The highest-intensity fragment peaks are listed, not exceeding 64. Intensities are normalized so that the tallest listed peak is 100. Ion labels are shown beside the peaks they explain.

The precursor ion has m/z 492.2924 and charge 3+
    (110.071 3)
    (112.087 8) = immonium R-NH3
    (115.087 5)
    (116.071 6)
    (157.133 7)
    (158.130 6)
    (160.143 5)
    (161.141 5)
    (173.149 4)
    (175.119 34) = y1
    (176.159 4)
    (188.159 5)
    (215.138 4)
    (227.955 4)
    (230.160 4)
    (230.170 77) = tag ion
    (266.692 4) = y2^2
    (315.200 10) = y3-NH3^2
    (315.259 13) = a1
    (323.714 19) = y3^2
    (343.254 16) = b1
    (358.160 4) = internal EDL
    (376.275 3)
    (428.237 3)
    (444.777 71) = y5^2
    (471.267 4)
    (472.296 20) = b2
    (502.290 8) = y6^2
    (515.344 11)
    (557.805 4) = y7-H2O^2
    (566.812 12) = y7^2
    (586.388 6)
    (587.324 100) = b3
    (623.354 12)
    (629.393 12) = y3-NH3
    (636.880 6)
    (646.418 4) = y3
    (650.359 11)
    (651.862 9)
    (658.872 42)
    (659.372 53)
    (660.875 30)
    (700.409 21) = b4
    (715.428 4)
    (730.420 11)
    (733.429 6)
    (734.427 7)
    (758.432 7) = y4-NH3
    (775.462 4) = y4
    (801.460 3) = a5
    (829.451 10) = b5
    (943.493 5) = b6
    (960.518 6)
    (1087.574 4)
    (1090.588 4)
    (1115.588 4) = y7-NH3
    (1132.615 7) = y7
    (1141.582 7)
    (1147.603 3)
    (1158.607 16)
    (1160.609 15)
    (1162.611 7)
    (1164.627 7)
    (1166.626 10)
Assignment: [TMT6plex]-IEDLENK[TMT6plex]R
Match probability: 0.99
Could also be: none in contention
Chemical formula: C58[13C]8H113N15[15N]2O20
Calculated monoisotopic mass: 1473.8557 Da
Precursor error: -0.2 ppm
Share of listed intensity explained: 57%
Bond coverage: 7 of 7
Organism: Drosophila melanogaster
Precursor neutral mass: 1473.855 Da
Residues whose order the peaks leave open: none

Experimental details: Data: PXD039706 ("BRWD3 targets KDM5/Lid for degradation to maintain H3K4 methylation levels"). The sample originates from Drosophila melanogaster. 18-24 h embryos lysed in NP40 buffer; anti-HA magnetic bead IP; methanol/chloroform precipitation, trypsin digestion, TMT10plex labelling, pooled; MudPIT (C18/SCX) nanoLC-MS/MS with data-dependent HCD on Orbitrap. Recorded for this sample: material: embryos; time: 18-24 h after egg laying; extract: anti-HA immunoprecipitation; mixed conditions: BRWD3-HA IP and Oregon-R control IP, 3 replicates each. The protease here was trypsin. Acquired on Orbitrap Fusion with HCD.